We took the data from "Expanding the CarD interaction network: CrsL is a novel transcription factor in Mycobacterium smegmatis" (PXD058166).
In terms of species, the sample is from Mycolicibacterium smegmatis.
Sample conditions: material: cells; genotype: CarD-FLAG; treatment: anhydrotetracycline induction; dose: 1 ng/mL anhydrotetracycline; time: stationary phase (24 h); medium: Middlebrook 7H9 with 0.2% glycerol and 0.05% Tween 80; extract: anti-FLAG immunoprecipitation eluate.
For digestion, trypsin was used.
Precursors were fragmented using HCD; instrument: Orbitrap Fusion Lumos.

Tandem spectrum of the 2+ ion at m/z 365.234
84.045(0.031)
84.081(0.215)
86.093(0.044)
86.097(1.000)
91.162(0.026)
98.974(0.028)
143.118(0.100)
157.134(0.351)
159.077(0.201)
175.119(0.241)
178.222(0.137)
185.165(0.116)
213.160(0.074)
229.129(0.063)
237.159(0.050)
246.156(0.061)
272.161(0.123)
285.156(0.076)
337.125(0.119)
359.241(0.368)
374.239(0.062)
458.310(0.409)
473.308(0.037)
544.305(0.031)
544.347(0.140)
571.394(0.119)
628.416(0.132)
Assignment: TGLVLAR
Confidence: 99%
Modified residues: none | Elemental formula: C32H60N10O9 | Theoretical neutral mass: 728.4545 Da | Share of listed intensity explained: 67% | Bonds covered: 6 of 6 | Organism: Mycolicibacterium smegmatis
Peak labels: 175.119 -> y1 +R; 246.156 -> y2 +A; 359.241 -> y3 +L; 458.310 -> y4 +V; 571.394 -> y5 +L; 628.416 -> y6 +G; 159.077 -> b2 +TG; 272.161 -> b3 +L; 229.129 -> y2-NH3; 185.165 -> internal-LV-CO; 213.160 -> internal-LV; 86.097 -> immonium L/I